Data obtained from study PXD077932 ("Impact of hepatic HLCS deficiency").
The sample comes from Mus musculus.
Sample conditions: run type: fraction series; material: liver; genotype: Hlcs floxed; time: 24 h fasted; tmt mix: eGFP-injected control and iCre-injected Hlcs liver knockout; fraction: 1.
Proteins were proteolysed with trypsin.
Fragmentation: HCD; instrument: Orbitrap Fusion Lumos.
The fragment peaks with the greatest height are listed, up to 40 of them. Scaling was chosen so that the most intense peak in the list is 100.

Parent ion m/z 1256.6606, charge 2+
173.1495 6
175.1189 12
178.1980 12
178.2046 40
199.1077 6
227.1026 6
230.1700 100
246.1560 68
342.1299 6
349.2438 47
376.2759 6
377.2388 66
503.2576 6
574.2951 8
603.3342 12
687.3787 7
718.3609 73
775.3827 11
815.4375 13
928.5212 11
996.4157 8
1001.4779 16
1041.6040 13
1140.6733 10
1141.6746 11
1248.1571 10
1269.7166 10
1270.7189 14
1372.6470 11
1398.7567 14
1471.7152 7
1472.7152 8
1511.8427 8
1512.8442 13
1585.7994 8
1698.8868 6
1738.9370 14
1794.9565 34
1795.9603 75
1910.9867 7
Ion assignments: y1 = 175.1189; y2 = 246.1560; y5 = 503.2576; y6 = 574.2951; y7 = 687.3787; y8 = 815.4375; y9 = 928.5212; y10 = 1041.6040; y11 = 1140.6733; y12 = 1269.7166; y13 = 1398.7567; y14 = 1511.8427; y17 = 1794.9565; b1 = 377.2388; b3 = 603.3342; b4 = 718.3609; b5 = 775.3827; b7 = 1001.4779; b10 = 1372.6470; b11 = 1471.7152; a1 = 349.2438; precursor-NH3(2+) = 1248.1571; internal PE-CO = 199.1077; internal PE = 227.1026; internal PED = 342.1299; cleaved tag = 230.1700; y11 isotope = 1141.6746; y12 isotope = 1270.7189; b11 isotope = 1472.7152; y14 isotope = 1512.8442
Sequences that fit:
1. (+229.16)-FPEDGPELEEVLIQLAAADAR [confident]
Modifications: a TMT 6/10/11-plex tag on the N-terminus
Chemical formula: C109[13C]4H179N26[15N]O37
Explained intensity: 78%
Bond coverage: 16 of 20
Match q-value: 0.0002
From protein: Dipeptidyl peptidase 3 (Dpp3, Q99KK7)
Species: Mus musculus